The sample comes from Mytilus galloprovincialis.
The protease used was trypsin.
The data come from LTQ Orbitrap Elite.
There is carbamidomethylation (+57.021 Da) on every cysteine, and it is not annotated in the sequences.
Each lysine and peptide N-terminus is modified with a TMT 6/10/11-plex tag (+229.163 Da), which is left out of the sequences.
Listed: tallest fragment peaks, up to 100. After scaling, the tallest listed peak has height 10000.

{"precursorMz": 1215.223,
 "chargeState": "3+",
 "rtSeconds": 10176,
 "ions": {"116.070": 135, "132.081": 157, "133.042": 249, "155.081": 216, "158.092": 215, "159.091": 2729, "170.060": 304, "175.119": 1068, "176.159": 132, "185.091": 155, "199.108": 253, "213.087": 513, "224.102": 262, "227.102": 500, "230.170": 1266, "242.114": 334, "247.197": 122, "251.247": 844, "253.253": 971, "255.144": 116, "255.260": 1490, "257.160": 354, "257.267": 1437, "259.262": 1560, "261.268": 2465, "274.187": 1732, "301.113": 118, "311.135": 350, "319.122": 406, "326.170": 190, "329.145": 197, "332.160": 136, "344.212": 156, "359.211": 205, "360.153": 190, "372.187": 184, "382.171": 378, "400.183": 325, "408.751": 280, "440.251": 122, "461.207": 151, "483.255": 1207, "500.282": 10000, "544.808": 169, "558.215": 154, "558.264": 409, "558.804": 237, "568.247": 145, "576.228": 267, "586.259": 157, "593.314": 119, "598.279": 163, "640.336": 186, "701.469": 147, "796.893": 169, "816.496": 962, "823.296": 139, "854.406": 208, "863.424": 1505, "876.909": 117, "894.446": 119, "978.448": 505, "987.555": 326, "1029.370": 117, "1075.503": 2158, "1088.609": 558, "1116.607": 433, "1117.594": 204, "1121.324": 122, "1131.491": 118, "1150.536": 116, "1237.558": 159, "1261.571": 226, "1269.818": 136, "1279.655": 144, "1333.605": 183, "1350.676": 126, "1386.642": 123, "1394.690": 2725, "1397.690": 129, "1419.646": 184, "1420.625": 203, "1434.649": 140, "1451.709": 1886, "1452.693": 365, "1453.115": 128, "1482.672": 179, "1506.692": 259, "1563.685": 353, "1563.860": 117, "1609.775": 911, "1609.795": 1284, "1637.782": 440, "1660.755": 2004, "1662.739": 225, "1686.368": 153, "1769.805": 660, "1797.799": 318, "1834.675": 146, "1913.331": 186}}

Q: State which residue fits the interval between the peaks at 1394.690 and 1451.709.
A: The gap is 57.019, which matches glycine (G), residue mass 57.021.

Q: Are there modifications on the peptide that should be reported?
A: No reportable modification.

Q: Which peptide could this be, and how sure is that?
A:
  NKDGNEYDGWCWPGSSAWPDFTDPEVR: 99%

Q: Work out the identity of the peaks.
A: 133.042 imm. C(cam), 155.081 internal-PG, 158.092 y1-NH3+, 159.091 imm. W, 175.119 y1+, 185.091 internal-PD-CO, 199.108 internal-PE-CO, 213.087 internal-PD, 224.102 internal-PGS-H2O, 227.102 internal-PE, 230.170 whole tag, 242.114 internal-PGS, 257.160 y2-NH3+, 274.187 y2+, 301.113 internal-GNE, 326.170 internal-PEV, 329.145 internal-PGSS, 344.212 b1+, 360.153 internal-PDF, 400.183 internal-PGSSA, 408.751 b3++, 483.255 y4-NH3+, 500.282 y4+, 558.804 b6++, 576.228 internal-PDFTD, 586.259 internal-PGSSAW, 598.279 y5-NH3+, 640.336 b7++, 701.469 b2+, 816.496 b3+, 863.424 y7+, 978.448 y8+, 987.555 b5+, 1075.503 y9+, 1088.609 a6+, 1116.607 b6+, 1261.571 y10+, 1279.655 b7+, 1333.605 b19++, 1394.690 b8+, 1419.646 y12+, 1451.709 b9+, 1506.692 y13+, 1563.685 y14+, 1609.795 a10+, 1637.782 b10+, 1660.755 y15+

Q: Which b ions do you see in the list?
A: b1, b2, b3, b5, b6, b7, b8, b9, b10 and b19.

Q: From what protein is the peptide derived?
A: Neutral alpha-glucosidase AB (MGAL_10B088361, A0A8B6E2Z9), residues 487 to 513.